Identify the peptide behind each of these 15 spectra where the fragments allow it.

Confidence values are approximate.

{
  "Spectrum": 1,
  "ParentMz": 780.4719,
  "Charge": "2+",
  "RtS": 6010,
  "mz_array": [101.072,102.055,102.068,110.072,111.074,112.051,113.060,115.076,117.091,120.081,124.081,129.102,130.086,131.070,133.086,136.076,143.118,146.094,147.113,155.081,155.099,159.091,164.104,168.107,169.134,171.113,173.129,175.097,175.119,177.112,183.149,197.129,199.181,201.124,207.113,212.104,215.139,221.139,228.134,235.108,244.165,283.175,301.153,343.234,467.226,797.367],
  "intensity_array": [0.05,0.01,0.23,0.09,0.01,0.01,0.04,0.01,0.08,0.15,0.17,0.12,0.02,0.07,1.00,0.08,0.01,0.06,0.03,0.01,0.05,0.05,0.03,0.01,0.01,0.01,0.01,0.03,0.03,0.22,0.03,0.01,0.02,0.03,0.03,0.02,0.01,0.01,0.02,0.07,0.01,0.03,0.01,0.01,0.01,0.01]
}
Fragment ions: nothing assigned
Leading candidate: none found

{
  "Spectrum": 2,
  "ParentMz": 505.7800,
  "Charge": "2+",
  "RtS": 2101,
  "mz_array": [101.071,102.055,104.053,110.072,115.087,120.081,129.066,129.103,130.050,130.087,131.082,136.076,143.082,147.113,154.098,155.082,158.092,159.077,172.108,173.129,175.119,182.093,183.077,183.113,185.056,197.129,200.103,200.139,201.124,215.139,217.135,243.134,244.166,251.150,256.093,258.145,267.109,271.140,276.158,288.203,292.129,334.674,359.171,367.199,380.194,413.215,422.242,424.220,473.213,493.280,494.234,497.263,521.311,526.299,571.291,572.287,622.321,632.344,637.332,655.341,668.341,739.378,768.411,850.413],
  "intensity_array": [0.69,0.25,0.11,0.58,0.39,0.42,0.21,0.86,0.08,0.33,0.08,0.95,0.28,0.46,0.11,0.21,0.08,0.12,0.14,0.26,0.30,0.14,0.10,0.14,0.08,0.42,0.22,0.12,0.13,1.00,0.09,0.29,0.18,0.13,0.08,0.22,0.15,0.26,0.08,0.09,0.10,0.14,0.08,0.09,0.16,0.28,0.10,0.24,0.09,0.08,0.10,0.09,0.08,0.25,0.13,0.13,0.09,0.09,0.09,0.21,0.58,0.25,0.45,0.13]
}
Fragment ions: y1 +K (147.113), y2 +E (276.158), y3 +H (413.215), y4 +L (526.299), y5 +E (655.341), b2 +EI (243.134), y1-H2O (129.103), y1-NH3 (130.087), y2-H2O (258.145), y5-H2O (637.332), a1 (102.055), a2 (215.139), p-NH3++ (497.263), int(ELH) (380.194), int(LELH) (493.280), imm(H) (110.072)
Leading candidate: EILELHEK (prob. 95%)
Modified residues: none; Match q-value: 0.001; Residues whose order the peaks leave open: E1-I2

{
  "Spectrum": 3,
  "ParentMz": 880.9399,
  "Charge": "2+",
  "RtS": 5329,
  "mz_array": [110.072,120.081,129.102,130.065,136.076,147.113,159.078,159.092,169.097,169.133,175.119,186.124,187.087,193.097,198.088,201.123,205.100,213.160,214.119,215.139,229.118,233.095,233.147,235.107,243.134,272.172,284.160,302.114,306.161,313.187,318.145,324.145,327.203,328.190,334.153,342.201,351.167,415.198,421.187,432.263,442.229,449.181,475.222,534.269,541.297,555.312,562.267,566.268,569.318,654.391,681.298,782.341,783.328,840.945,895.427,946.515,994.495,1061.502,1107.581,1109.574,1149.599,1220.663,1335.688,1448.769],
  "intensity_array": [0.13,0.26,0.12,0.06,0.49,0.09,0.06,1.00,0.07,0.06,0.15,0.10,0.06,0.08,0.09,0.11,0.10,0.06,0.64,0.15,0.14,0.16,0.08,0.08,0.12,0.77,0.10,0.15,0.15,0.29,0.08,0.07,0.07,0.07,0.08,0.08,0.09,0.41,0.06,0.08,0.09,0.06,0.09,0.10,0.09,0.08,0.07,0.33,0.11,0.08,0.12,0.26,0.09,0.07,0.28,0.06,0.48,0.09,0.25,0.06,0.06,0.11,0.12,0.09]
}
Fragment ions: nothing assigned
Leading candidate: no peptide assigned

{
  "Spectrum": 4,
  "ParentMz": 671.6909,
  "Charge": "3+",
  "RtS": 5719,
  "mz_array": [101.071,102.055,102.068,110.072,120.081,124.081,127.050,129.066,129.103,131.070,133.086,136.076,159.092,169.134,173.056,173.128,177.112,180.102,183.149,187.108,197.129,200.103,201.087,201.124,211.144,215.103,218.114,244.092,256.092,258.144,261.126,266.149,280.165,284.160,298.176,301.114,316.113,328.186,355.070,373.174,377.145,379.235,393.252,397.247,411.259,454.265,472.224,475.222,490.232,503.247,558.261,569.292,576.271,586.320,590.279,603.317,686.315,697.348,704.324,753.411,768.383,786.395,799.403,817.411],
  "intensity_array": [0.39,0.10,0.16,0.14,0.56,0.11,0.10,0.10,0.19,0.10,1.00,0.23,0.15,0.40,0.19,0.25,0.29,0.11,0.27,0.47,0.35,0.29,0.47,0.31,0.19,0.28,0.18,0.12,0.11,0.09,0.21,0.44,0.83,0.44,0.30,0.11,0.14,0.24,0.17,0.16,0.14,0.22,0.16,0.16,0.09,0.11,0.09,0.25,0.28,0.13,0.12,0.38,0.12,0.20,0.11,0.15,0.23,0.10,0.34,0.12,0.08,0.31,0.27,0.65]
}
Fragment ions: nothing assigned
Leading candidate: no peptide assigned

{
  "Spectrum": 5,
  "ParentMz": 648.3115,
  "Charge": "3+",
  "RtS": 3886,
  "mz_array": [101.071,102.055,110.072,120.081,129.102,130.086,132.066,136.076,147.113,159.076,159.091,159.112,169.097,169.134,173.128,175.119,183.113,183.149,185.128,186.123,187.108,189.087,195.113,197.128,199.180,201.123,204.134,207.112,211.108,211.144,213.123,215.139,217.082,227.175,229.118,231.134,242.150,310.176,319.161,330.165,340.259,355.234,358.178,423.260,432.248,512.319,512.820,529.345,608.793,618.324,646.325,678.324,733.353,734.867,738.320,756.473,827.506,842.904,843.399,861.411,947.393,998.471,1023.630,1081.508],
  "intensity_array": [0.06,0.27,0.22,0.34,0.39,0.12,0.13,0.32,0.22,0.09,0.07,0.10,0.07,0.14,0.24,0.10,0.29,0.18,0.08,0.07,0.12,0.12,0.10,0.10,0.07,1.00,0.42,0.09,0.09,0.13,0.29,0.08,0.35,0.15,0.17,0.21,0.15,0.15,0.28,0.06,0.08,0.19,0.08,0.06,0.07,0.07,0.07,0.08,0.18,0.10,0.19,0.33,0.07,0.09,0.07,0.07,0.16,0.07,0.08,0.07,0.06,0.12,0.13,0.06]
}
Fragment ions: nothing assigned
Leading candidate: no peptide assigned

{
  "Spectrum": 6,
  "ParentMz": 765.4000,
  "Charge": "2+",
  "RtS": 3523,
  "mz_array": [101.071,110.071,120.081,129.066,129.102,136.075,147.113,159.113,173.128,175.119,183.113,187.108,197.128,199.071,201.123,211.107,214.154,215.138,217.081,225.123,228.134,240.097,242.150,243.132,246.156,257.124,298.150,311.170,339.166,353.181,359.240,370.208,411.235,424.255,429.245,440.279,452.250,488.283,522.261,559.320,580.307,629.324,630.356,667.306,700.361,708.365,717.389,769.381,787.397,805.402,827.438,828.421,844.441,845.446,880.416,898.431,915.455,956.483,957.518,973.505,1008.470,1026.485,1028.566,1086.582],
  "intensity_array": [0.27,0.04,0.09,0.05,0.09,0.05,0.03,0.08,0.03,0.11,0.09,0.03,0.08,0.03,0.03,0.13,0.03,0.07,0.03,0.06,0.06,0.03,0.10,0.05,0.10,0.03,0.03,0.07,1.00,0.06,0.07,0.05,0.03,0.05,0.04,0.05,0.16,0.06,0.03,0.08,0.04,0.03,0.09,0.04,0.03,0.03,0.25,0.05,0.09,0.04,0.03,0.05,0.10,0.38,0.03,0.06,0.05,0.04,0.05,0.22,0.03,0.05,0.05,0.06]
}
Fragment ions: nothing assigned
Leading candidate: none found

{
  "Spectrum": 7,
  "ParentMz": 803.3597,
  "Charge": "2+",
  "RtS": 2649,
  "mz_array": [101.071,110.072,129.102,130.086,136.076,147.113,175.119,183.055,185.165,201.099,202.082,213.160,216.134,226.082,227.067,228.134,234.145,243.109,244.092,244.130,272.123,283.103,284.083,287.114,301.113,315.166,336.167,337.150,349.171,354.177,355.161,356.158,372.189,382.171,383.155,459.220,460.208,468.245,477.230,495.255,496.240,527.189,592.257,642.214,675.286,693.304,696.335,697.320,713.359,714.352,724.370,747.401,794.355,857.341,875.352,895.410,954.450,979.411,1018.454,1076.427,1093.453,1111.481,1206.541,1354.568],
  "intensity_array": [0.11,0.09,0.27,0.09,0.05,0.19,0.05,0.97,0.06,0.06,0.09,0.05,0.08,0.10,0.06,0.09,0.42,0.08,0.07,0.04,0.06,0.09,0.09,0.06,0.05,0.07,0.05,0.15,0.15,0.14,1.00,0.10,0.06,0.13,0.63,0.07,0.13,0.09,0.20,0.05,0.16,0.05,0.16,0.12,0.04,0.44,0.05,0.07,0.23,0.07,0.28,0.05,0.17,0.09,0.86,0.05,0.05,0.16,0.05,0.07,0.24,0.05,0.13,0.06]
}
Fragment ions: nothing assigned
Leading candidate: no reliable match

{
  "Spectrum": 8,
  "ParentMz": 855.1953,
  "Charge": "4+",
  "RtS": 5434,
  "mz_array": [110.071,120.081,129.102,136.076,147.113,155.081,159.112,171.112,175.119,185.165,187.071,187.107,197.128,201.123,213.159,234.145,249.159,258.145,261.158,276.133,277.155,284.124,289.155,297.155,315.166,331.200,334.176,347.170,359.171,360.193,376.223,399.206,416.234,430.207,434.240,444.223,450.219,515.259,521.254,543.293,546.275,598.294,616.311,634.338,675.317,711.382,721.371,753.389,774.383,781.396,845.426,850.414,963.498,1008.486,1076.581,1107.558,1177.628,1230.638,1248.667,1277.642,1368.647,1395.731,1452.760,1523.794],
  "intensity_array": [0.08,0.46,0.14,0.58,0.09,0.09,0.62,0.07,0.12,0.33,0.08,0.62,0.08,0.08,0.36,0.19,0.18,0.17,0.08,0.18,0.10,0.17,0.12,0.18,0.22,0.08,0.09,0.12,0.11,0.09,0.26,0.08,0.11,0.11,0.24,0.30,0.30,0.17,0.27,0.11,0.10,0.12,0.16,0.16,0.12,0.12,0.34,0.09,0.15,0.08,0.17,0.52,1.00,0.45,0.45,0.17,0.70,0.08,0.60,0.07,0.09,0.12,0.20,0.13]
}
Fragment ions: nothing assigned
Leading candidate: no peptide assigned

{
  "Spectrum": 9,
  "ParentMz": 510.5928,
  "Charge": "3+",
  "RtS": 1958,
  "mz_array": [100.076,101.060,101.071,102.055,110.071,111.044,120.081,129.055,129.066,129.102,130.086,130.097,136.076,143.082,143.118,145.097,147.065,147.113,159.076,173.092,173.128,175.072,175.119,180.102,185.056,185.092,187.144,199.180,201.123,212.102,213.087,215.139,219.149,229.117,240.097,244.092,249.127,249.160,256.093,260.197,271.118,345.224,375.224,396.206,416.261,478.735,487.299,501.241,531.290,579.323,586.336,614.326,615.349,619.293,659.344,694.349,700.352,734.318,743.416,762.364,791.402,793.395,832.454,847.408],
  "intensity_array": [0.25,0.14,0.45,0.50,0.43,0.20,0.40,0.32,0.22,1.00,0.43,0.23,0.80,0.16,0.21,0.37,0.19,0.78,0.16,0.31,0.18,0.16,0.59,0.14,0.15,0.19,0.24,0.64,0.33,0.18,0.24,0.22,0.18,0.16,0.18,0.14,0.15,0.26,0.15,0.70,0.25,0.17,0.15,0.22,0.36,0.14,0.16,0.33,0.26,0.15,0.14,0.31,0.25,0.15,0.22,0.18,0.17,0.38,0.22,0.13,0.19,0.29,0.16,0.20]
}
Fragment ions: y1 +R (175.119), y3 +GL (345.224), y4 +A (416.261), y5 +D (531.290), y6 +Q (659.344), b5 (501.241), b6 +L (614.326), imm(Q) (101.071), imm(E) (102.055)
Leading candidate: GRSEALEQQDAGLR (prob. 90%)
Modified residues: none; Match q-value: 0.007; Protein match: Rho-associated protein kinase (Rok, Q9U779); Residues whose order the peaks leave open: G1-A5, E7-Q8, G12-L13

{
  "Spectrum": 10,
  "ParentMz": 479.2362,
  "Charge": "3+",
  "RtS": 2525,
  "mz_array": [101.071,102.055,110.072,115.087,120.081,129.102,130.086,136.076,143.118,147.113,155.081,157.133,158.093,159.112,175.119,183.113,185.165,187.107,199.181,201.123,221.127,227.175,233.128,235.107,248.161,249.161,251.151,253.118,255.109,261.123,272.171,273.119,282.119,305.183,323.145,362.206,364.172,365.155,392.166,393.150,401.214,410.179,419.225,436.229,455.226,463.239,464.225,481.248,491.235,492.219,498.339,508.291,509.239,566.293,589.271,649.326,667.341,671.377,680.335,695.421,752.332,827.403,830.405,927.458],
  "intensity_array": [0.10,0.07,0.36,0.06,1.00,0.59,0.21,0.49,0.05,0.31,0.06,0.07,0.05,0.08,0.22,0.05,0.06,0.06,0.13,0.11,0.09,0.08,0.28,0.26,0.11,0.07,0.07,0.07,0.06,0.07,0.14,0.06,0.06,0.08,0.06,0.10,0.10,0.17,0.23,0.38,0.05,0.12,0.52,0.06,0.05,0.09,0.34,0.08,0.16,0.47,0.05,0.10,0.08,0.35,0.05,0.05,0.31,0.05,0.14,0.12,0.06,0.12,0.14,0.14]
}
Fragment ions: nothing assigned
Leading candidate: not identified

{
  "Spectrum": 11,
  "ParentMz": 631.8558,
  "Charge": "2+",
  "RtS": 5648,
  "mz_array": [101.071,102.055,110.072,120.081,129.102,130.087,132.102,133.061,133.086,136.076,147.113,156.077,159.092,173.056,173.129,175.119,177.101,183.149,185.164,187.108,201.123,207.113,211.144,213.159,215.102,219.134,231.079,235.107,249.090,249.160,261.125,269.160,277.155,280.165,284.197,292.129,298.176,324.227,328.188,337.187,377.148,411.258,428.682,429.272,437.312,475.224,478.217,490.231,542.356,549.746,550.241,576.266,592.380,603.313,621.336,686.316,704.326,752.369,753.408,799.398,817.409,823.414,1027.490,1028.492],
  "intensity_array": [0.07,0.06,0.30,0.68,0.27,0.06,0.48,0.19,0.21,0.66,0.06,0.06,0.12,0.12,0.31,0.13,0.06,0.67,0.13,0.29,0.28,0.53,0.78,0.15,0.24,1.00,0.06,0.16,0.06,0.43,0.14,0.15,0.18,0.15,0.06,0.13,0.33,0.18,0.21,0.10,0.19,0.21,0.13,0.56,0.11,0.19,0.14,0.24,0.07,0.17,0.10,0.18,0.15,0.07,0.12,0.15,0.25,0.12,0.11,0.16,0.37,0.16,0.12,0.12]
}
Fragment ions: nothing assigned
Leading candidate: no peptide assigned

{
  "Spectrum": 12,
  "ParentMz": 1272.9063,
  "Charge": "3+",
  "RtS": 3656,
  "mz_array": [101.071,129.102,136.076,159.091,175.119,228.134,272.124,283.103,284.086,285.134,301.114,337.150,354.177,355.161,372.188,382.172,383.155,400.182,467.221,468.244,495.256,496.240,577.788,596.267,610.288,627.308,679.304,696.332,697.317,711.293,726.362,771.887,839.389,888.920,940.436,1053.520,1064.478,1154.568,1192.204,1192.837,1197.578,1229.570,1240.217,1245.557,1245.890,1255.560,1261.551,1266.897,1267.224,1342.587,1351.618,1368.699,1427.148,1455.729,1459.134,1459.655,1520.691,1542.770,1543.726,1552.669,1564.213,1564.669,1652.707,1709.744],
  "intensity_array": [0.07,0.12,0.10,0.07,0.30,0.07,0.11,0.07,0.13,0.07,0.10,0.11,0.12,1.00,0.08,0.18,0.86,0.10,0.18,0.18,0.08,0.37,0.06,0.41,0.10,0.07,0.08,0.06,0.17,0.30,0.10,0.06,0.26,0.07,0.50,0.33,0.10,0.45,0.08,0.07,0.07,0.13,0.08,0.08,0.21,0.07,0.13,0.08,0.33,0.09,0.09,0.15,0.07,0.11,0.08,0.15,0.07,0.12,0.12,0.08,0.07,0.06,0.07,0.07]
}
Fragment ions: nothing assigned
Leading candidate: not identified

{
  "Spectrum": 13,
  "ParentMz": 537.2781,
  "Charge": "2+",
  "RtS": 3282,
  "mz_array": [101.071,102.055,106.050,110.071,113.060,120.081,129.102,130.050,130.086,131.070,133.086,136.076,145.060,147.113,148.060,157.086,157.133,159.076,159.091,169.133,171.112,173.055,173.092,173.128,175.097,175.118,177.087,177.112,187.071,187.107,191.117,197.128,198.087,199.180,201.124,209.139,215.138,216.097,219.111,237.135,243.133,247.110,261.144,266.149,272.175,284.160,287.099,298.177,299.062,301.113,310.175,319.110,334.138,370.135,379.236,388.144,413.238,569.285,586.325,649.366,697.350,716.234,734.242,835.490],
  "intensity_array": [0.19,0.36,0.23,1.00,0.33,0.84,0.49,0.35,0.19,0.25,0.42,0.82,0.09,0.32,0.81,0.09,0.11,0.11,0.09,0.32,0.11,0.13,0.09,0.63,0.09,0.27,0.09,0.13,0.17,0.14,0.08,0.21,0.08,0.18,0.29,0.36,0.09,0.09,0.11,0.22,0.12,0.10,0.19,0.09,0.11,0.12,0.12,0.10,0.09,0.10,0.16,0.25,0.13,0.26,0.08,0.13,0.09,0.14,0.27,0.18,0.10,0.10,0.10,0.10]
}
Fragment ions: nothing assigned
Leading candidate: no reliable match

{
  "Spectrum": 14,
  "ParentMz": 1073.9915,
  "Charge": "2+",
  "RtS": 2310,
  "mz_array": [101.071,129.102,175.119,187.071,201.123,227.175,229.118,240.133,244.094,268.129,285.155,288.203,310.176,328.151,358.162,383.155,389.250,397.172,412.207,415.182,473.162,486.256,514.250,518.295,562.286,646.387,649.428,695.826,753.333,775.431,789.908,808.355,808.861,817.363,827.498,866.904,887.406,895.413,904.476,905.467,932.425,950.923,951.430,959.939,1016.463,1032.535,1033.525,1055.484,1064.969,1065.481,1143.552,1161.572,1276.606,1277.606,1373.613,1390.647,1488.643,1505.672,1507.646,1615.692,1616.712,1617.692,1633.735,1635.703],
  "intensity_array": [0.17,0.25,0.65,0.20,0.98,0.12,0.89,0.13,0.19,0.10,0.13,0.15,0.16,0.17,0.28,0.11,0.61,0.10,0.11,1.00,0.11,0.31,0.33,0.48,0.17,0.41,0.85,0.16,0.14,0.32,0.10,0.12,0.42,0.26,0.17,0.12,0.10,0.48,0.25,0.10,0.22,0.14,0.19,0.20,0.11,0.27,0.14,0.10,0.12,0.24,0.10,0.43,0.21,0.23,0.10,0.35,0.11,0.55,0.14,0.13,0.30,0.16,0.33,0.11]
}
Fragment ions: y1 +R (175.119), y2 +I (288.203), y3 +T (389.250), y4 +E (518.295), y5 +K (646.387), y6 +E (775.431), y7 +E (904.476), y8 +Q (1032.535), y9 +E (1161.572), y10 +D (1276.606), y11 +N (1390.647), y11++ (695.826), y12 +D (1505.672), y12++ (753.333), y13 +Q (1633.735), y13++ (817.363), y14++ +V (866.904), y15++ +G (895.413), y16++ +E (959.939), y17++ +L (1016.463), b2 +DL (229.118), b3 +E (358.162), b4 +G (415.182), b5 +V (514.250), y9-H2O (1143.552), y11-NH3 (1373.613), y12-NH3 (1488.643), y13-NH3 (1616.712), y13-H2O++ (808.355), y13-NH3++ (808.861), y16-H2O++ (950.923), y16-NH3++ (951.430), b4-H2O (397.172), a2 (201.123), a5 (486.256), p-H2O++ (1064.969), p-NH3++ (1065.481), int(EG) (187.071), int(QD) (244.094), int(GVQ) (285.155), int(QDND) (473.162), imm(Q) (101.071), y10 13C (1277.606)
Leading candidate: DLEGVQDNDEQEEKETIR (prob. 99%)
Modified residues: none; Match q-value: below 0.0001; Residues whose order the peaks leave open: none

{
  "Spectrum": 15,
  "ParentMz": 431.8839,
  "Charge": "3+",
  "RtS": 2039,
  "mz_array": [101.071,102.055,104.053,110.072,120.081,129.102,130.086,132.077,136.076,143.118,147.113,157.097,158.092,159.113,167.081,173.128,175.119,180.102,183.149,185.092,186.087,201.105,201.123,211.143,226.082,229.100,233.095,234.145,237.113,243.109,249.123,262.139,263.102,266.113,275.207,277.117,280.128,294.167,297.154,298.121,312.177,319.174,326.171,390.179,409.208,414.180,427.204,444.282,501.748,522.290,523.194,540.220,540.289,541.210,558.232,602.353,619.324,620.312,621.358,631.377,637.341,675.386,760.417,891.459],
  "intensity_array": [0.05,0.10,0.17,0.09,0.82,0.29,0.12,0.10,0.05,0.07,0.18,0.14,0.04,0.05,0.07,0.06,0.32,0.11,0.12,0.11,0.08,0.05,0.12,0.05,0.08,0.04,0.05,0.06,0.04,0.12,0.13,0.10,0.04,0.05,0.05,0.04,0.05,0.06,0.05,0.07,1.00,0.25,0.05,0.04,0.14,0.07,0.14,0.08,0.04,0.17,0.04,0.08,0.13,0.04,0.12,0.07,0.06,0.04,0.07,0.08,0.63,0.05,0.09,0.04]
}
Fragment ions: y1 +R (175.119), y2 +H (312.177), y3 +D (427.204), y4 +L (540.289), y5 +P (637.341), y5++ (319.174), b2 +SP (185.092), b6 (558.232), y1-NH3 (158.092), y2-H2O (294.167), y5-NH3 (620.312), b2-H2O (167.081), b3-H2O (298.121), b6-H2O (540.220), b6-NH3 (541.210), a2 (157.097), int(PL-CO) (183.149), int(GQ) (186.087), int(PM-CO) (201.105), int(PL) (211.143), int(PM) (229.100), int(GQG) (243.109), int(PLD) (326.171), int(PMGQ) (414.180), imm(Q) (101.071), imm(M) (104.053), imm(H) (110.072)
Leading candidate: SPMGQGVPLDHR (prob. 98%)
Modified residues: none; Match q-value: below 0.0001; Protein match: RNA-binding protein spenito (nito, Q7KMJ6); Residues whose order the peaks leave open: S1-P2, M3-G6

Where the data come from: The sample was taken from Drosophila melanogaster. The proteins were cleaved with trypsin. The instrument was Q Exactive, and the fragmentation method was HCD.